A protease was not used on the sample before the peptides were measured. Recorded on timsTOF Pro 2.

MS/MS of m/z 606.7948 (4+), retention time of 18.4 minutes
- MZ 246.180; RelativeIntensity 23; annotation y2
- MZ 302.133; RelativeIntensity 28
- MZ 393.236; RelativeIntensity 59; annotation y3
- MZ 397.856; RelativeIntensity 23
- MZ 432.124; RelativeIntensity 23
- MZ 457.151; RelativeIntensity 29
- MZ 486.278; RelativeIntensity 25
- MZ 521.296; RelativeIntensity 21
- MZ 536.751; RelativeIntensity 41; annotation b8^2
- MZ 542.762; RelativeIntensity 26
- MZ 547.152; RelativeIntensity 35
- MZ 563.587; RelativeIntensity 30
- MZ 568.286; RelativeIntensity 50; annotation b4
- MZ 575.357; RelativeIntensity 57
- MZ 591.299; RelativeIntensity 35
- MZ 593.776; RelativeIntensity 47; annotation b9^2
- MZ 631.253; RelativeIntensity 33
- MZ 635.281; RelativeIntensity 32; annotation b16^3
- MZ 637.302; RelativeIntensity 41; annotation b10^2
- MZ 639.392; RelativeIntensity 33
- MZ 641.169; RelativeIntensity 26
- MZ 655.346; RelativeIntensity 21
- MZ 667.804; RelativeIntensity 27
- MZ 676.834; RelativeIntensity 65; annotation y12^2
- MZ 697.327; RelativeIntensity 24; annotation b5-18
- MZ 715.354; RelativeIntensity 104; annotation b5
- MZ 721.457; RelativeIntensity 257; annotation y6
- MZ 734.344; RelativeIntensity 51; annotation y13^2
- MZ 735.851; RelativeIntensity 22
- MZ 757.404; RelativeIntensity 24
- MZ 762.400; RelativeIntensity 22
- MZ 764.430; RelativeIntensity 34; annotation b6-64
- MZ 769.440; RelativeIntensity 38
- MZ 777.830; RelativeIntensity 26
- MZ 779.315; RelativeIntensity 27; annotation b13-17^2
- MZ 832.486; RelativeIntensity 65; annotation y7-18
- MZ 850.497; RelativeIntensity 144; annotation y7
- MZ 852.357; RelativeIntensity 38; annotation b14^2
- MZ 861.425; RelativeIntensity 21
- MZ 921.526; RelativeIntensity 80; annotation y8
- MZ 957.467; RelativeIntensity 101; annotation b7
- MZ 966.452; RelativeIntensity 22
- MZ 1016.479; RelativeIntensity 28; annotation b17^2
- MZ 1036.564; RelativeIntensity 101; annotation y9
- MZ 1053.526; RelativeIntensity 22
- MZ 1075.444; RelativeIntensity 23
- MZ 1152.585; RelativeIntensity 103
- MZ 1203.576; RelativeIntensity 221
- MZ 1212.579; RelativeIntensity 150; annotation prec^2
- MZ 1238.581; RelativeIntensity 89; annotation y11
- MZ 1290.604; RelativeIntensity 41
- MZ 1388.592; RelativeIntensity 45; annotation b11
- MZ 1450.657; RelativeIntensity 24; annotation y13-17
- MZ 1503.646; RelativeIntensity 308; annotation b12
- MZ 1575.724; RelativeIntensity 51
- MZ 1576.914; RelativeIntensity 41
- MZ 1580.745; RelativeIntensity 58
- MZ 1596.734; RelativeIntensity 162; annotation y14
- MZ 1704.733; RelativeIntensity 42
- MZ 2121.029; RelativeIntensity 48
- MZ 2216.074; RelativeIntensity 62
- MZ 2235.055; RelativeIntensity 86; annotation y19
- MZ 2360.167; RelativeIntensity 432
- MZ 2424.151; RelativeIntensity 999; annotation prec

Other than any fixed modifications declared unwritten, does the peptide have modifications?
Yes, acetylation on the N-terminus and oxidation on M1.

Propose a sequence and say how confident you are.
[Acetyl]-M[Oxidation]IKHFLEDNSDDAELSKFVK
Confidence: near certain, 99%
Could also be: none